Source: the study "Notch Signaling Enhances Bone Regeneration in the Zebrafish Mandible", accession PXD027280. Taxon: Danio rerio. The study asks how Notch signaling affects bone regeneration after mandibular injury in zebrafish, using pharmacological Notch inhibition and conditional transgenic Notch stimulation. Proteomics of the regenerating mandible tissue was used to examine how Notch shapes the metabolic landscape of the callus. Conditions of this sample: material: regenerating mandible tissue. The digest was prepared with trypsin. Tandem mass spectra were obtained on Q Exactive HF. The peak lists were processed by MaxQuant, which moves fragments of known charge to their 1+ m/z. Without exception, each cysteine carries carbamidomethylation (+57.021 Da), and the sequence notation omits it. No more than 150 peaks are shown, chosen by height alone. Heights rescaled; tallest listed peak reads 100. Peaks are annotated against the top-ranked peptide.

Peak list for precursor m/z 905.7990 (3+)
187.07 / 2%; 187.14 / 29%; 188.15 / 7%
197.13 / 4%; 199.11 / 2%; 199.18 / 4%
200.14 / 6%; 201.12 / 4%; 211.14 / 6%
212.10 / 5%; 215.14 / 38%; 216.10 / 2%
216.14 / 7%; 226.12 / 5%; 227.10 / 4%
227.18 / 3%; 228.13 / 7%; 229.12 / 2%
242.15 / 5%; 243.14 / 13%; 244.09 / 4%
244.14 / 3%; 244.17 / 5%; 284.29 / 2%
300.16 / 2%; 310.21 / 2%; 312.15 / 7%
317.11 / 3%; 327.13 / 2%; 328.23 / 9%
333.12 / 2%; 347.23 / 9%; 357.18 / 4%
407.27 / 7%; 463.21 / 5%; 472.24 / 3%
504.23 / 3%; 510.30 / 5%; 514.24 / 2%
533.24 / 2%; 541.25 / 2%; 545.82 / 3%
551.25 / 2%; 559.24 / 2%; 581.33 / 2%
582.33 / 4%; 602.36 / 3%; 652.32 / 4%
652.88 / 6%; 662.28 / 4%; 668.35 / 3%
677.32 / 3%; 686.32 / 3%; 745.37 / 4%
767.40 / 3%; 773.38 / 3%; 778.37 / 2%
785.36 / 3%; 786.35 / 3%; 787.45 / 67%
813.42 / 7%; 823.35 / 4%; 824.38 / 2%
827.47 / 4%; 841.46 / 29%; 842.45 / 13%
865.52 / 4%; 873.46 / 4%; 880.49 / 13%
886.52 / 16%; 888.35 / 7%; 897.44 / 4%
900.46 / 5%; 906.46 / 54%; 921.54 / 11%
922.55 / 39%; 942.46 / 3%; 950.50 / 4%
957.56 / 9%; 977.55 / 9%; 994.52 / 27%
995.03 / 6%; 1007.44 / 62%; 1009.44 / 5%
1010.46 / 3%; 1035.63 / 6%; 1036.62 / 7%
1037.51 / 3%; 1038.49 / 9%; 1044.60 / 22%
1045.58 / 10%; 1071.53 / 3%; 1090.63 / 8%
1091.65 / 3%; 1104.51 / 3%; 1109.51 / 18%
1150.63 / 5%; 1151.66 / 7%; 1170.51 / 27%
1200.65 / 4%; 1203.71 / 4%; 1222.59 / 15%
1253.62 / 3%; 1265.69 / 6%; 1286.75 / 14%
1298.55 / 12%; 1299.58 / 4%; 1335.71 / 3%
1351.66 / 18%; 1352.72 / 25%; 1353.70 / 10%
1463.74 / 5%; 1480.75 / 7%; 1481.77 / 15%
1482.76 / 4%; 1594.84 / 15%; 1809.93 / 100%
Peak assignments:
y3: 463.21
y6: 823.35
y8: 1007.44
y8++: 504.23
y9: 1170.51
y10: 1298.55
b7: 767.40
b8: 880.49
b9: 977.55
b10: 1090.63
b10++: 545.82
b11: 1203.71
b11++: 602.36
b12++: 652.88
b12-H2O: 1286.75
Top hit: IGDRPDLLPIITLQYPSCSLCQR (very high, 99%)
Theoretical neutral mass: 2714.3884 Da; Precursor error: -4.9 ppm; Explained intensity: 16%; Bonds covered: 11 of 22; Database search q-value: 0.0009; Source protein: Programmed cell death protein 2-like (pdcd2l, Q7ZV10); Species: Danio rerio; Measured neutral mass: 2714.375 Da